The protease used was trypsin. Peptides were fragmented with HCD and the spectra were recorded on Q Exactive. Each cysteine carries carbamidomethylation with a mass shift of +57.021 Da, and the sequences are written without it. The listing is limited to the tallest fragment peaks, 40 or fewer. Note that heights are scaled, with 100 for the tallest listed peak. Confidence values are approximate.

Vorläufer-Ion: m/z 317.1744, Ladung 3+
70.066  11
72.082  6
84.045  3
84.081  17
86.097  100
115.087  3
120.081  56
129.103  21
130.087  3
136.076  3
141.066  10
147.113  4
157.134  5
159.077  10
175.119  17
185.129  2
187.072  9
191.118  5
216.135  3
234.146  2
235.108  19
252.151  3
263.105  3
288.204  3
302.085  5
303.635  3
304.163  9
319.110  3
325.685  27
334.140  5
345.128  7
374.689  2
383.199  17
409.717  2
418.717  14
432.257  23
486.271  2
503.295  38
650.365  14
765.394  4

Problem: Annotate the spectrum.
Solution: y1 175.119 | y2 304.163 | y3 432.257 | y4 503.295 | y4^2+ 252.151 | y5 650.365 | y5^2+ 325.685 | y6 765.394 | y6^2+ 383.199 | y7^2+ 418.717 | b2 185.129 | y4-NH3 486.271 | y6-NH3^2+ 374.689 | y7-H2O^2+ 409.717 | a2 157.134 | int AD-CO 159.077 | int AD 187.072 | int DF-CO 235.108 | int DF 263.105 | int ADF 334.140 | imm E-H2O 84.045 | imm K-NH3 84.081 | imm L/I 86.097 | imm F 120.081

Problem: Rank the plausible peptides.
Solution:
1. LADFAKER, 99%

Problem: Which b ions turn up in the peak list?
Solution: b2.

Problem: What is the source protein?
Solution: Adenylosuccinate lyase (ADSL, P30566), residues 142 to 149.

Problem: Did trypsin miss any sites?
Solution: The chain stayed uncut after K6, which makes 1.